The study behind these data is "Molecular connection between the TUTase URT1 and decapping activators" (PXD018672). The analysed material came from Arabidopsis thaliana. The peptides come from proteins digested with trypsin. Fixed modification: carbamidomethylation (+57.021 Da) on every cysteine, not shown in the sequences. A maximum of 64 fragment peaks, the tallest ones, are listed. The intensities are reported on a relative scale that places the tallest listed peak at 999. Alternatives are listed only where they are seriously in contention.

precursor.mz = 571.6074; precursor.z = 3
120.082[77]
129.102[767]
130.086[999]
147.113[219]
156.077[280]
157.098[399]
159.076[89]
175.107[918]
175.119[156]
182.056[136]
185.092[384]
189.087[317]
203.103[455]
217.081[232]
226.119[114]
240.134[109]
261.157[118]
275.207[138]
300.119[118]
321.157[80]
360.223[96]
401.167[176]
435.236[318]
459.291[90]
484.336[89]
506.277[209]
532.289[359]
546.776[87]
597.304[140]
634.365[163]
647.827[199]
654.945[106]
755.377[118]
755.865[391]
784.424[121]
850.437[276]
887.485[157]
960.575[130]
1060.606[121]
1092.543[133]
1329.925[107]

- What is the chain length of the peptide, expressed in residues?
  15 amino acid residues.

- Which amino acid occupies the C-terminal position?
  Residue: arginine (R).

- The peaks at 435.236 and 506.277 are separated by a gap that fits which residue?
  Here the gap is 71.041, a match for alanine (A) with its residue mass of 71.037.

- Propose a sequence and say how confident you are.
  * TTSETTNQSEKAPYR [high]

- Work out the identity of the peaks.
  175.11 a2
175.12 y1
185.09 b2-H2O
189.09 int(TS)
203.10 b2
217.08 int(SE)
321.16 y2-NH3
401.17 b4-H2O
435.24 y3
506.28 y4
546.78 y9++
597.30 y10++
634.37 y5
647.83 y11++
755.87 y13++
850.44 y7
1092.54 y9

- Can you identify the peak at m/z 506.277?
  At m/z 506.277: y4, corresponding to the last 4 residues (APYR), charge 1+.

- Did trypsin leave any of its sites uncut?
  Cleavage did not occur after K11; the total is 1.

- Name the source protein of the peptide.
  Auxilin-related protein 1 (AUXI1, Q9SU08), residues 210 to 224; number of other genes with the same peptide: 4.

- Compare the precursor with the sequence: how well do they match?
  The theoretical m/z is 571.6077, which gives an error of -0.5 ppm.